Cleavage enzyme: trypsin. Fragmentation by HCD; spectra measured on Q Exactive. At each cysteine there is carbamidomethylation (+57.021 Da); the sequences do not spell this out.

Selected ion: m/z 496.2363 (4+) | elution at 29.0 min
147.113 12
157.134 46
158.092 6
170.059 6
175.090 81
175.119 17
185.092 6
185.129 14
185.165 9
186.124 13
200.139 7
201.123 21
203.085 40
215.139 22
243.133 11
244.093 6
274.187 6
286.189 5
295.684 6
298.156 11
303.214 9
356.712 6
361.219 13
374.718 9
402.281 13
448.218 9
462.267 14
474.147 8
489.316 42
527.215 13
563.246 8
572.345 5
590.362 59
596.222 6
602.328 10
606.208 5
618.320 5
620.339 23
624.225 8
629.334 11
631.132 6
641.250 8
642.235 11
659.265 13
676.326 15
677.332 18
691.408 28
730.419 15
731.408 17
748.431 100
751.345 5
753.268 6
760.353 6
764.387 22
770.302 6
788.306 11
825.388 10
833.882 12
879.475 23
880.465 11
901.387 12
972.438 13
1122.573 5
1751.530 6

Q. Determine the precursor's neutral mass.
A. Mass (neutral) 1980.916 Da, computed as (m/z − 1.00728) × 4.

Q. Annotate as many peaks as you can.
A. 147.113 [y1], 303.214 [y2], 402.281 [y3], 489.316 [y4], 590.362 [y5], 295.684 [y5++], 691.408 [y6], 748.431 [y7], 374.718 [y7++], 879.475 [y8], 833.882 [y15++], 203.085 [b2], 286.189 [y2-NH3], 572.345 [y5-H2O], 730.419 [y7-H2O], 731.408 [y7-NH3], 760.353 [y14-H2O++], 298.156 [b3-H2O], 175.090 [a2], 157.134 [internal AL-CO], 185.129 [internal AL], 186.124 [internal GK], 215.139 [internal LE-CO], 243.133 [internal LE], 244.093 [internal NE], 474.147 [internal DDNE]

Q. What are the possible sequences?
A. MALEGKDDNEMGTTSVRK
Certainty: confident

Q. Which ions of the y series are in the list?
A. y1, y2, y3, y4, y5, y6, y7, y8 and y15.